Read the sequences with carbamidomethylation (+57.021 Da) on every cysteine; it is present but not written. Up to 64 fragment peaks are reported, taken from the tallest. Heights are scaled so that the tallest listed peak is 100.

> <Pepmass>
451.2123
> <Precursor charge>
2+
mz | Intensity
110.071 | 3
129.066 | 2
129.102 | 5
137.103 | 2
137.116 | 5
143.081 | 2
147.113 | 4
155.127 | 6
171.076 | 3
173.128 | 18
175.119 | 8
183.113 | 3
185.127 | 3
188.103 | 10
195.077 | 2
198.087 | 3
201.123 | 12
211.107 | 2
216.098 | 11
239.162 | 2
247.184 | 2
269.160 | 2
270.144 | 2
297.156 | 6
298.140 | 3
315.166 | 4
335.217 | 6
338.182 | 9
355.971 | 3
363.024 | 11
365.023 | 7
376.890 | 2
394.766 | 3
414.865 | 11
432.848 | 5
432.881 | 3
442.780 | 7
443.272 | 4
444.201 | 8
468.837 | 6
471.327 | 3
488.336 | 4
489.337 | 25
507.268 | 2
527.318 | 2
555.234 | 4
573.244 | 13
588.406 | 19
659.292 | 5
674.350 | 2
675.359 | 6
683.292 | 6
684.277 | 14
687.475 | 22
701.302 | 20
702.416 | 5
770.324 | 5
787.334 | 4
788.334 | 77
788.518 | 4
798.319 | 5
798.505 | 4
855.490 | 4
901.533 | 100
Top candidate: LSQECEK(+8)
Confidence: 0.99
Elemental formula: C29[13C]6H60N8[15N]2O15S
Share of listed intensity explained: 34%
Bonds covered: 5 of 6
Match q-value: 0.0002
Protein: Heat shock 70 kDa protein 4 (HSPA4, P34932)
Precursor neutral mass: 900.410 Da
Peak annotations: y1-H2O = 137.116; y1 = 155.127; a2 = 173.128; b2-H2O = 183.113; b2 = 201.123; y3 = 444.201; y4-H2O = 555.234; y4 = 573.244; y5-H2O = 683.292; y5-NH3 = 684.277; y5 = 701.302; y6-H2O = 770.324; y6 = 788.334

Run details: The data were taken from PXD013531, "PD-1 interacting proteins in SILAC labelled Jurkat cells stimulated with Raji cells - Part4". Sample origin: Homo sapiens. The sample: strain: Jurkat T cells with heavy-labelled Raji B cells; material: PD-1-OST affinity-purified complexes from cell lysate; extract: Strep-Tactin affinity purification. The enzyme used for digestion was trypsin. The instrument in this experiment was Orbitrap Fusion Lumos. Peaks come from MaxQuant's processed lists, in which most multiply charged fragments are given as 1+.